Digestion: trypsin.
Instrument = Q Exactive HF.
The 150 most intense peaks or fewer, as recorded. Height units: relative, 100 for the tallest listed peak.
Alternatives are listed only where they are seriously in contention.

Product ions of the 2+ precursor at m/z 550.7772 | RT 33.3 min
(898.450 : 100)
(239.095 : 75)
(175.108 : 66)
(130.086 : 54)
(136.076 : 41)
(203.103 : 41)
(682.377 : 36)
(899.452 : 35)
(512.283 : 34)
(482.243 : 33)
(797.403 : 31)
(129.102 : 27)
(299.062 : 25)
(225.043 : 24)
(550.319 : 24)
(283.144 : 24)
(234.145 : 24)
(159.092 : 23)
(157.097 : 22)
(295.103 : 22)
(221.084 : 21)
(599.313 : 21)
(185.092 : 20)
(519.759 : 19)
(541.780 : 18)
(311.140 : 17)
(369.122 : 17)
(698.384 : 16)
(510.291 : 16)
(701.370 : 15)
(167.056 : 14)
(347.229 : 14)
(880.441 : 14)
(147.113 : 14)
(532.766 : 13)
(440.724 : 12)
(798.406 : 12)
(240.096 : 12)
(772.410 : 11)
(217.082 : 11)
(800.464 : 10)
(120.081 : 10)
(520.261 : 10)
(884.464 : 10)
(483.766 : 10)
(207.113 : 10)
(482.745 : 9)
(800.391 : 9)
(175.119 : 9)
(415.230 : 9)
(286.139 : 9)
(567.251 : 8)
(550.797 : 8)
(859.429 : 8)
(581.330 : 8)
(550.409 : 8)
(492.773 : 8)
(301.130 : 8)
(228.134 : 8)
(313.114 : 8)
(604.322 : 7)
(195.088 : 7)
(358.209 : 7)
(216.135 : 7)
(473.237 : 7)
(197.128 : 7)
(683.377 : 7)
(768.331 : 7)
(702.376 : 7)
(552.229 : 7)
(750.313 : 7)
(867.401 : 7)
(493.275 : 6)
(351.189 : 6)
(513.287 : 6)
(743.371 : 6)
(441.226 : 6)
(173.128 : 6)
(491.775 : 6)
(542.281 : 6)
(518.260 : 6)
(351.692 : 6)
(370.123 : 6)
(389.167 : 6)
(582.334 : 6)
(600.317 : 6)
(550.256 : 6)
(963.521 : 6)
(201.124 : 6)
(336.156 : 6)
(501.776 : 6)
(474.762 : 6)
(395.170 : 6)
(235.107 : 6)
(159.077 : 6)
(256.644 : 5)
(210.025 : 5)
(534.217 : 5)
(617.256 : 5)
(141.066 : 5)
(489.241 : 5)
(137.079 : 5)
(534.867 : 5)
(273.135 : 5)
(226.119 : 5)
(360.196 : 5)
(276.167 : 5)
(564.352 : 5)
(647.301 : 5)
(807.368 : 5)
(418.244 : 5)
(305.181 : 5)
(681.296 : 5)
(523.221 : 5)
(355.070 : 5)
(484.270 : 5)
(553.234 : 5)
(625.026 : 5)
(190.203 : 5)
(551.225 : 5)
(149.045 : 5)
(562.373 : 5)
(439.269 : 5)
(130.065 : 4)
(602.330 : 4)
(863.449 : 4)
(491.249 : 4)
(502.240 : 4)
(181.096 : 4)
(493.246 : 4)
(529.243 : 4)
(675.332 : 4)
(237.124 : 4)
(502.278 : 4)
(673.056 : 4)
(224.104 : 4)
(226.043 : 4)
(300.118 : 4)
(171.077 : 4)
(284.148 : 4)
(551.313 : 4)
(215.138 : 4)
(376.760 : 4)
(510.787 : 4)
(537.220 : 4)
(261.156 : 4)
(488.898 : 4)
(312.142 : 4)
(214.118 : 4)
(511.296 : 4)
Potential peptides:
#1 TTTDTAYLSK, 99%
Modifications: none
Calculated monoisotopic mass: 1099.5397 Da
Bond coverage: 8 of 9
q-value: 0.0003
Precursor neutral mass: 1099.540 Da
Ion assignments: 129.102 (y1-H2O), 130.086 (y1-NH3), 136.076 (Imm-Y), 137.079 (Imm-Y isotope), 147.113 (y1), 175.108 (a2), 185.092 (b2-H2O), 203.103 (b2), 216.135 (y2-H2O), 234.145 (y2), 286.139 (b3-H2O), 336.156 (int TAY), 347.229 (y3), 389.167 (int TDTA), 440.724 (y8-H2O++), 441.226 (y8-H2O++ isotope), 491.249 (y9-H2O++), 510.291 (y4), 511.296 (y4 isotope), 581.330 (y5), 582.334 (y5 isotope), 682.377 (y6), 683.377 (y6 isotope), 797.403 (y7), 798.406 (y7 isotope), 880.441 (y8-H2O), 898.450 (y8), 899.452 (y8 isotope)